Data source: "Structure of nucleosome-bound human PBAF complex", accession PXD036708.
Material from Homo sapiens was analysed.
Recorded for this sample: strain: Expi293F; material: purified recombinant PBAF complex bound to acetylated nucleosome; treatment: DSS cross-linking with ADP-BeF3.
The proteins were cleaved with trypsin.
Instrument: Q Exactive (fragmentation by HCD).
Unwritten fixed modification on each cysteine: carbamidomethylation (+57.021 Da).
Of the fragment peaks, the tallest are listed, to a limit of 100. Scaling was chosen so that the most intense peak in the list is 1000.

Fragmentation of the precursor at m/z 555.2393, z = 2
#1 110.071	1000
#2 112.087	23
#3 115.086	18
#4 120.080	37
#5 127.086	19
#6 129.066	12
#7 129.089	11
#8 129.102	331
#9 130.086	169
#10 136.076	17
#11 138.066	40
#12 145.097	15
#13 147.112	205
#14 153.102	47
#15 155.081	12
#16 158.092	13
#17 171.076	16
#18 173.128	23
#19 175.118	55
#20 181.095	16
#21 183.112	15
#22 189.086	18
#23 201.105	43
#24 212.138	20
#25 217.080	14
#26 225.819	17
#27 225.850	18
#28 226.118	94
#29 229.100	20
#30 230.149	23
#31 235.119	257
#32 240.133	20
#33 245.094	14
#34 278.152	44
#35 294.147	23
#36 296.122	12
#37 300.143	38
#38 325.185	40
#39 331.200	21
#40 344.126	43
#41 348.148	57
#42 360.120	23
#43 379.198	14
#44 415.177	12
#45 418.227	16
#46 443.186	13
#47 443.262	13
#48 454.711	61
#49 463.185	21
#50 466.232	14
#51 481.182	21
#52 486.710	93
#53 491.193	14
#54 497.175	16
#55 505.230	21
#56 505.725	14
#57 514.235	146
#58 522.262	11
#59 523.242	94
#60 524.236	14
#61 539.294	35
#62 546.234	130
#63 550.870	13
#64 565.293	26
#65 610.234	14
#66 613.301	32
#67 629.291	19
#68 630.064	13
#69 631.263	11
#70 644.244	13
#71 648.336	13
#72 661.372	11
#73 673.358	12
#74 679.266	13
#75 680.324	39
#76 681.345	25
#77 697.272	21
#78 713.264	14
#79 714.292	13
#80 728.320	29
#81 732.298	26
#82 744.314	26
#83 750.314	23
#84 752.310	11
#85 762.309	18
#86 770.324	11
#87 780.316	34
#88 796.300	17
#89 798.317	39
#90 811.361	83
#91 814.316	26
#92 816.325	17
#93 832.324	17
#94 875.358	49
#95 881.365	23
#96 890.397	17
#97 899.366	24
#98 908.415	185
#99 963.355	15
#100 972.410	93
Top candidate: HPM[+15.9949]DFSTMK, 99%
Chemical formula: C47H72N12O15S2
Monoisotopic mass: 1108.4682 Da
Error: -3.7 ppm
Intensity explained: 65%
Cleavages seen: 8 of 8
Stretches of unproven order: none
Peak labels:
ion	m/z
y1	147.112
y2	278.152
y3	379.198
y4	466.232
y5	613.301
y6	728.320
y7	875.358
y8	972.410
y8++	486.710
b2	235.119
b4	497.175
b5	644.244
b7	832.324
b8	963.355
y1-H2O	129.102
y1-NH3	130.086
y7-CH4SO	811.361
y8-CH4SO	908.415
y8-CH4SO++	454.711
b6-H2O	713.264
b7-H2O	814.316
b8-CH4SO	899.366
parent-CH4SO++	523.242
parent-H2O++	546.234
internal ST-H2O	171.076
internal ST	189.086
internal PM[+15.9949]	245.094
internal PM[+15.9949]D	360.120
immonium H	110.071
immonium F	120.080